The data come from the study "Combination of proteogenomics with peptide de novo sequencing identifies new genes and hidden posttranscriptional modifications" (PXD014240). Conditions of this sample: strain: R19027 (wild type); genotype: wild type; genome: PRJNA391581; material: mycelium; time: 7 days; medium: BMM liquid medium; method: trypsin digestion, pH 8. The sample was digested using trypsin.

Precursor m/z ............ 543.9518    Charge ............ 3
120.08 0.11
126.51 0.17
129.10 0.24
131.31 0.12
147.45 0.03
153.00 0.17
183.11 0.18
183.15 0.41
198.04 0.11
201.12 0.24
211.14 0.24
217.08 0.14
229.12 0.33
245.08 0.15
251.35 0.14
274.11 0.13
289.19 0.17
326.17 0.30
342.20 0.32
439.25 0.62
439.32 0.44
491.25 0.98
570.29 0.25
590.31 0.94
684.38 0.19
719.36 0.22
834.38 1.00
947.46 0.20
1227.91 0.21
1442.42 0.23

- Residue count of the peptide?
  Residue count: 15.

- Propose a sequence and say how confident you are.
    LDIMPLLDEVSDAAK [0.99]

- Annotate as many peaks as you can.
  y3 (289.19), y5 (491.25), y6 (590.31), y7 (719.36), y8 (834.38), y9 (947.46), b2 (229.12), b3 (342.20), b5 (570.29), y1-18 (129.10), a2 (201.12), int(PL-28) (183.15), int(PL) (211.14), int(DE-28) (217.08), int(DE) (245.08), int(PLLD) (439.25)

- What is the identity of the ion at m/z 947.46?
  m/z 947.46 represents y9, namely the last 9 residues (LDEVSDAAK), charge 1+.

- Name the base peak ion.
  For m/z 834.38, the assignment is y8: the last 8 residues (DEVSDAAK), charge 1+.

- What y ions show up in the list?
  y3, y5, y6, y7, y8 and y9.